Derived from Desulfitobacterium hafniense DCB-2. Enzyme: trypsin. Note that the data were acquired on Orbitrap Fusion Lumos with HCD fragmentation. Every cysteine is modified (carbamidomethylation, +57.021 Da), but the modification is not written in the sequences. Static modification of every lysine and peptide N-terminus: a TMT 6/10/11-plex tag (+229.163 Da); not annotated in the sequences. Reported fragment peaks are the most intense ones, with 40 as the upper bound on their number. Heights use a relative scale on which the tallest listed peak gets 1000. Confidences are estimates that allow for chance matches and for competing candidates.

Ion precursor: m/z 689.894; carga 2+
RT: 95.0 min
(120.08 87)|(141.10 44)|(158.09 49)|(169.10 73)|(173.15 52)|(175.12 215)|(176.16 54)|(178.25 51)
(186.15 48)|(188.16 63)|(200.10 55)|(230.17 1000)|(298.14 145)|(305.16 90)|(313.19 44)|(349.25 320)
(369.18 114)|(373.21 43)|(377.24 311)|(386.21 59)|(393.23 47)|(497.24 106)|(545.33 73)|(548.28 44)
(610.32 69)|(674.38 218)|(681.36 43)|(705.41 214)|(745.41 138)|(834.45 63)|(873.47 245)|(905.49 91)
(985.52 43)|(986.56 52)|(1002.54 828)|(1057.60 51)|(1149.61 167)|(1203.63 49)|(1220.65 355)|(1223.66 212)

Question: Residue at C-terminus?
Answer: R = arginine.

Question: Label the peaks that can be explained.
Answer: y1 +R (175.12), y3 +AF (393.23), y6 +AQL (705.41), y7 +E (834.45), y8 +A (905.49), y9 +P (1002.54), b1 +F (377.24), b3 +PA (545.33), b4 +E (674.38), b5 +A (745.41), b6 +Q (873.47), b7 +L (986.56), b8 +A (1057.60), y1-17 (158.09), y2-17 (305.16), y9-17 (985.52), a1 (349.25), int PA-28 (141.10), int PA (169.10), int AQ (200.10), int PAE (298.14), int AQL (313.19), int PAEA (369.18), int PAEAQ (497.24), int PAEAQL (610.32), imm. F (120.08), intact tag (230.17)

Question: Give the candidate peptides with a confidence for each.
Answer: FPAEAQLAFR
Assignment confidence: near certain

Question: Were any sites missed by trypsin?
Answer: Missed sites: 0.

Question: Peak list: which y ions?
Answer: y1, y3, y6, y7, y8 and y9.

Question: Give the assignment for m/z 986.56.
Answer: That's b7 at m/z 986.56, in other words the first 7 residues (FPAEAQL), charge 1+.